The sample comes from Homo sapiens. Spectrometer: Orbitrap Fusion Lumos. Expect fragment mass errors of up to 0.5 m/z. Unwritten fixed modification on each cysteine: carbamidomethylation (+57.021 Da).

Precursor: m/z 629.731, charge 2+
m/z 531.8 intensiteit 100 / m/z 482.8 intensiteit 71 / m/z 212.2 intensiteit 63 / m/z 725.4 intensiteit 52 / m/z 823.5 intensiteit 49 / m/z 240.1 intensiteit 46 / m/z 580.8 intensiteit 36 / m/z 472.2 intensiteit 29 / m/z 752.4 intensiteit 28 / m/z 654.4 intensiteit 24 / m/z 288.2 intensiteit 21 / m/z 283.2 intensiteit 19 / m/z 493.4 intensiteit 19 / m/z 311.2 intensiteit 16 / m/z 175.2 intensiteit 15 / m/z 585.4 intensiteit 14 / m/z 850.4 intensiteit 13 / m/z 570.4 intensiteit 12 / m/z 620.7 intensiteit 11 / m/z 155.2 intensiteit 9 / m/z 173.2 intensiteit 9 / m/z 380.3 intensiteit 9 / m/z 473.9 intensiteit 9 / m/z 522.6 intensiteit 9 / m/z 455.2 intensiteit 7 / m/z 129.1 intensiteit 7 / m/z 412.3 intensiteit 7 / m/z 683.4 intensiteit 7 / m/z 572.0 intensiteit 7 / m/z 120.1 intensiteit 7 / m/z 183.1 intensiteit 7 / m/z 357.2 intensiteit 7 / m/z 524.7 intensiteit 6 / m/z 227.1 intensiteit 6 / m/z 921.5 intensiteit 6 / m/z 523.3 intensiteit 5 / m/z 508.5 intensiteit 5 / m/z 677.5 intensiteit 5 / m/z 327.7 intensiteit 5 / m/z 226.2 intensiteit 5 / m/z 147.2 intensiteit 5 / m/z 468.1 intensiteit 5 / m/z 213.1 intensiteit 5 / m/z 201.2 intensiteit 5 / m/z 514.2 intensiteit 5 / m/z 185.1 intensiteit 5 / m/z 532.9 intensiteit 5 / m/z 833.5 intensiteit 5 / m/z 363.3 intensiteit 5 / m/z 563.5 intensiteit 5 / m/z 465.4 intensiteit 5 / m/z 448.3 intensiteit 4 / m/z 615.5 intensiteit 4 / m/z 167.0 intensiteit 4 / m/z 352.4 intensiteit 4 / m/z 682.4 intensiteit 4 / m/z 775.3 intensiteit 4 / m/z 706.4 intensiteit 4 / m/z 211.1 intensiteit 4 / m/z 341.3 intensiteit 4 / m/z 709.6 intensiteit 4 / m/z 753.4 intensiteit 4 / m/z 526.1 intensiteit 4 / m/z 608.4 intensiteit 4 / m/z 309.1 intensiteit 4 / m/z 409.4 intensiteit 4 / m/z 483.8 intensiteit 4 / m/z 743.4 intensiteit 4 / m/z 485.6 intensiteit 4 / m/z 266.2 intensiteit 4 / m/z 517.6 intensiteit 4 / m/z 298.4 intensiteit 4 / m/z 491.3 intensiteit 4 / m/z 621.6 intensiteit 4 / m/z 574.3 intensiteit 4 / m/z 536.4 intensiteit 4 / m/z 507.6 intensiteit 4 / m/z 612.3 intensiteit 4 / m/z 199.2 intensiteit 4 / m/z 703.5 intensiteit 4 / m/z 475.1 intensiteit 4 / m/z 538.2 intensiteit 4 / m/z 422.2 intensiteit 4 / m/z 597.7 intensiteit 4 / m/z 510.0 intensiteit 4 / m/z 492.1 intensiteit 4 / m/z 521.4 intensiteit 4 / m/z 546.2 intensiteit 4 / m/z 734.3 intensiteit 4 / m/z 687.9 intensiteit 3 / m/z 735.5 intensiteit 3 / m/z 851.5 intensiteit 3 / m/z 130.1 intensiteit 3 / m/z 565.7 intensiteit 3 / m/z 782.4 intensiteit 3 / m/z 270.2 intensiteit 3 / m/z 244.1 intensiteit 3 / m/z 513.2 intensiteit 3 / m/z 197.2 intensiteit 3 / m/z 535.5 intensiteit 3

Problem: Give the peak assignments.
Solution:
| m/z | ion |
|---|---|
| 175.2 | y1 +R |
| 288.2 | y2 +L |
| 455.2 | y3 +S[Phospho] |
| 570.4 | y4 +D |
| 683.4 | y5 +L |
| 850.4 | y6 +S[Phospho] |
| 921.5 | y7 +A |
| 357.2 | y3-H3PO4 |
| 472.2 | y4-H3PO4 |
| 585.4 | y5-H3PO4 |
| 752.4 | y6-H3PO4 |
| 823.5 | y7-H3PO4 |
| 240.1 | b3-H3PO4 |
| 311.2 | b4-H3PO4 |
| 706.4 | b7-H3PO4 |
| 580.8 | prec-H3PO4^2+ |
| 620.7 | prec-H2O^2+ |
| 753.4 | y6-H3PO4 13C |
| 851.5 | y6 13C |

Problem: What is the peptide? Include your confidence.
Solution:
#1 GS[Phospho]LAS[Phospho]LDS[Phospho]LR | 99%